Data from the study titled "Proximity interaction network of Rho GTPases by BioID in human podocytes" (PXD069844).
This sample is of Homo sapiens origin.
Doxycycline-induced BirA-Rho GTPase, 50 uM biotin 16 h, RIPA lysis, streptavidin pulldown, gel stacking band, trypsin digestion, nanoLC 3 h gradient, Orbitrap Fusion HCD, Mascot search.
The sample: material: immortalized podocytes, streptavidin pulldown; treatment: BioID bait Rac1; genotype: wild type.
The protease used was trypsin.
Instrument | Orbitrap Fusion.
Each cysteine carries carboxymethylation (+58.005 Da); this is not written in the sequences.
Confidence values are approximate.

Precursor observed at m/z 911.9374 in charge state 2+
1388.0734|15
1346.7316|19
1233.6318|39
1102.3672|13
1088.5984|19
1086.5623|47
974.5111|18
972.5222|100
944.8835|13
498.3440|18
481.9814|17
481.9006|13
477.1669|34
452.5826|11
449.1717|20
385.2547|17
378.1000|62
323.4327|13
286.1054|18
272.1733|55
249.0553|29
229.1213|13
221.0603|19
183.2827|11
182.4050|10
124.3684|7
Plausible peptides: {"SCEVLFNPFDDIIPR": "99%"}
Mods: only the fixed ones
Formula: C82H123N19O26S
Matched intensity: 73%
Organism: Homo sapiens
Measured neutral mass: 1821.860 Da
What each peak is: 272.1733 (y2) | 385.2547 (y3) | 498.3440 (y4) | 972.5222 (y8) | 1086.5623 (y9) | 1233.6318 (y10) | 1346.7316 (y11) | 249.0553 (b2) | 378.1000 (b3) | 477.1669 (b4) | 221.0603 (a2) | 449.1717 (a4) | 229.1213 (internal EV)